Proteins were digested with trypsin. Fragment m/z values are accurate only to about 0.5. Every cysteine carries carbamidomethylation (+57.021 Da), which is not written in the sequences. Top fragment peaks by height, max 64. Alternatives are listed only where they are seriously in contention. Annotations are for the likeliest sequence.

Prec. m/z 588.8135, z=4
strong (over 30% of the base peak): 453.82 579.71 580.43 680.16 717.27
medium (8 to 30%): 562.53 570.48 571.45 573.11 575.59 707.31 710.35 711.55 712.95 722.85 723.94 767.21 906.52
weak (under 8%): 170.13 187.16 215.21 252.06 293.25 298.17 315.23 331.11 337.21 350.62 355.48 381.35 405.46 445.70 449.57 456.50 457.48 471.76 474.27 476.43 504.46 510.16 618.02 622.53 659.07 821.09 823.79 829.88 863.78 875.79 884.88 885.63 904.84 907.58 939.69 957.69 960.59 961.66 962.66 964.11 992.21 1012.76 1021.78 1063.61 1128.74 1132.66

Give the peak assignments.
680.16 -> y18+++, 453.82 -> y8++, 710.35 -> y6, 723.94 -> b12++, 906.52 -> y8, 722.85 -> y19+++, 298.17 -> b2-NH3, 884.88 -> y15++, 907.58 -> y8 isotope, 315.23 -> b2, 405.46 -> y7++, 252.06 -> y2

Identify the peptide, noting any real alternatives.
WQGLVEEFK[Label:13C(6)15N(2)]AHLPVNENTPK[Label:13C(6)15N(2)], 99%